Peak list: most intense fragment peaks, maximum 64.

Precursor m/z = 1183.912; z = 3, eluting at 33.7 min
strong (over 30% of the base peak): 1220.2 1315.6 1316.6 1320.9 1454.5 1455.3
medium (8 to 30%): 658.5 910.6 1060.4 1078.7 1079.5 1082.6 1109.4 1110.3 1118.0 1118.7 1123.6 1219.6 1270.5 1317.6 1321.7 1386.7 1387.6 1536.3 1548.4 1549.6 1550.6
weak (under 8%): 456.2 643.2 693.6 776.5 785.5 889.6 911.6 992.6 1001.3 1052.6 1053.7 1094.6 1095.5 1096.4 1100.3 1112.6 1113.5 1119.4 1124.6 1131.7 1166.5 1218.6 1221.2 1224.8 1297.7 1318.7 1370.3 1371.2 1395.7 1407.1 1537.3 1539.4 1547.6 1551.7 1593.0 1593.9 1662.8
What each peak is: y4 = 456.2, y7 +ESL = 785.5, y9 +C[+57.0215]D = 1060.4, y10 +A = 1131.7, y11 +S = 1218.6, y12 +P = 1315.6, y12^2 = 658.5, y13 +A = 1386.7, y14 +Y = 1549.6, y15 +L = 1662.8, y20^2 = 1078.7, y23^2 +PGK = 1219.6, y24^2 +T = 1270.5, y25^2 +T = 1320.9, y26^2 +V = 1370.3, y28^2 +PA = 1454.5, y29^2 +Y = 1536.3, b5 = 643.2, b8 +PAV = 910.6, b10 +TT = 1112.6, b19^2 = 1001.3, b20^2 +Y = 1082.6, b21^2 +A = 1118.0, y12-H2O = 1297.7, b10-H2O = 1094.6, b8 M+1 = 911.6, y12 M+1 = 1316.6, y13 M+1 = 1387.6, y14 M+1 = 1550.6
Top candidate: VGYC[+57.0215]YPAVTTPGKPPSVLLYAPSAC[+57.0215]DESLPSPR
Estimated probability: 0.99
Modified residues: carbamidomethylation on C4 and carbamidomethylation on C25
Formula: C159H245N39O49S2
Bonds covered: 16 of 32
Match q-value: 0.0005
Protein match: Uncharacterized protein Rv1424c (Rv1424c, P9WLX7)
Protein's organism: Mycobacterium tuberculosis
Measured neutral mass: 3548.714 Da

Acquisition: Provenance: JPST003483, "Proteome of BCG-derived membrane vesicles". Species of origin: Mycobacterium tuberculosis variant bovis BCG. Protease: trypsin. Mass spectrometer used: LTQ Orbitrap Velos Pro. The fragment scans are low resolution (about ±0.5 m/z).